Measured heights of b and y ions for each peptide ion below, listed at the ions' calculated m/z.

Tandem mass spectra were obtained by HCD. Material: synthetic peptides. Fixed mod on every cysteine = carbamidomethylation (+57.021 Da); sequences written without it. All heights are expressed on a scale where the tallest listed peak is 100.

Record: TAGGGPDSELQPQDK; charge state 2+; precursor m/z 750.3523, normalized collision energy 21
[147.113,3] "y1"
[173.092,5] "b2"
[230.114,2] "b3"
[262.140,5] "y2"
[287.135,3] "b4"
[344.156,6] "b5"
[390.198,1] "y3"
[441.209,1] "b6"
[487.251,100] "y4"
[556.236,4] "b7"
[578.778,6] "y10++"
[607.288,5] "y11++"
[615.310,12] "y5"
[635.799,6] "y12++"
[643.268,2] "b8"
[664.310,49] "y13++"
[699.828,6] "y14++"
[728.394,8] "y6"
[772.311,4] "b9"
[857.436,5] "y7"
[885.395,6] "b10"
[944.468,5] "y8"
[1013.453,38] "b11"
[1059.495,1] "y9"
[1110.506,1] "b12"
[1156.548,12] "y10"
[1213.570,5] "y11"
[1238.565,2] "b13"
[1270.591,2] "y12"
[1327.612,6] "y13"
[1353.592,2] "b14"

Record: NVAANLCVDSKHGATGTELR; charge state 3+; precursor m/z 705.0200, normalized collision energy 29
[175.119,12] "y1"
[214.119,40] "b2"
[285.156,21] "b3"
[288.203,9] "y2"
[356.193,5] "b4"
[470.236,3] "b5"
[471.244,6] "y9++"
[578.807,6] "y11++"
[583.320,3] "b6"
[636.321,8] "y12++"
[655.320,3] "b12++"
[676.362,4] "y6"
[685.855,7] "y13++"
[747.400,4] "y7"
[765.870,31] "y14++"
[804.421,17] "y8"
[822.412,15] "y15++"
[879.434,32] "y16++"
[913.429,3] "b18++"
[914.952,35] "y17++"
[941.480,20] "y9"
[950.471,100] "y18++"
[1156.607,6] "y11"
[1271.634,5] "y12"

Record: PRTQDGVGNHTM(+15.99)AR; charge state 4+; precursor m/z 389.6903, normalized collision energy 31
[127.584,5] "b2++"
[175.119,33] "y1"
[178.108,5] "b3++"
[242.137,24] "b4++"
[246.156,20] "y2"
[254.161,83] "b2"
[299.651,37] "b5++"
[316.153,52] "y5++"
[320.156,6] "y9+++"
[328.162,23] "b6++"
[355.209,19] "b3"
[373.174,7] "y6++"
[401.685,100] "y7++"
[451.219,25] "y8++"
[479.730,39] "y9++"
[483.267,32] "b4"
[486.900,10] "y13+++"
[494.239,68] "y4"
[537.243,16] "y10++"
[582.281,6] "b11++"
[598.294,28] "b5"
[631.298,20] "y5"
[655.316,89] "b6"
[754.384,5] "b7"
[802.362,13] "y7"
[811.406,8] "b8"

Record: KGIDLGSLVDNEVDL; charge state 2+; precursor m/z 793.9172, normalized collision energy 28
[132.102,7] "y1"
[186.124,1] "b2"
[247.129,53] "y2"
[299.208,6] "b3"
[346.197,12] "y3"
[392.732,1] "b8++"
[414.235,10] "b4"
[442.266,5] "b9++"
[475.240,2] "y4"
[499.779,5] "b10++"
[527.319,17] "b5"
[556.801,16] "b11++"
[584.340,6] "b6"
[589.283,2] "y5"
[621.322,100] "b12++"
[670.856,7] "b13++"
[671.372,15] "b7"
[704.310,2] "y6"
[728.370,7] "b14++"
[784.456,26] "b8"
[803.378,2] "y7"
[883.525,53] "b9"
[916.462,1] "y8"
[998.552,22] "b10"
[1003.494,1] "y9"
[1060.516,1] "y10"
[1112.595,15] "b11"
[1173.600,1] "y11"
[1241.637,43] "b12"
[1340.706,12] "b13"
[1455.733,1] "b14"